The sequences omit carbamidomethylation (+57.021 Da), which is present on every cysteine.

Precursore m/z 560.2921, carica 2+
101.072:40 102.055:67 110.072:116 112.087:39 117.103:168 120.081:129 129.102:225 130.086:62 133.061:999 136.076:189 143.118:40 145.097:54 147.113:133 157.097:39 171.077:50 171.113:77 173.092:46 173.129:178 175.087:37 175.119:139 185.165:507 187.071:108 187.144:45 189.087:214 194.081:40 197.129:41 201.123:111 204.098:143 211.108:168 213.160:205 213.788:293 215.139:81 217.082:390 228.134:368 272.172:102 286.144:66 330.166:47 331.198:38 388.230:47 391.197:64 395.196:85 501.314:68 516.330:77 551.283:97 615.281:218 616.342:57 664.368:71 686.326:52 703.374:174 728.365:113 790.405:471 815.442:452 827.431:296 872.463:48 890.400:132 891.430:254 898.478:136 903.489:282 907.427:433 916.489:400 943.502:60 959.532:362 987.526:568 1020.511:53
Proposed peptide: VLFRPSDTAN (prob. 0.99)
Modified residues: none; Chemical formula: C49H78N14O16; Theoretical neutral mass: 1118.5720 Da; Bond coverage: 6 of 9; Protein match: ER membrane protein complex subunit 5 (MMGT1, Q8N4V1); Location: 99-108; Taxon: Homo sapiens; Specificity: one end was not made by the enzyme; Order not shown by the fragments: F3-R4, P5-D7
Explained peaks: {"R-NH3 immonium": 112.087, "F immonium": 120.081, "y1": 133.061, "int TA-CO": 145.097, "int TA": 173.092, "a2": 185.165, "y2-NH3": 187.071, "int DT-CO": 189.087, "y2": 204.098, "b2": 213.160, "int DT": 217.082, "b4": 516.330, "precursor-H2O^2+": 551.283, "b7": 815.442, "y8-NH3": 890.400, "b8-H2O": 898.478, "y8": 907.427, "b8": 916.489, "a9": 959.532, "b9": 987.526, "y9": 1020.511}

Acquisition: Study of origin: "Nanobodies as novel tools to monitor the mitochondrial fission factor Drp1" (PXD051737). This sample is of Homo sapiens origin. Sample details: strain: HEK293; material: cell lysate pull-down (bound fraction); extract: nanotrap immunoprecipitation. enzyme=trypsin. The measurements were made on Q Exactive HF. Charge deconvolution was applied to those fragments whose charge was readable.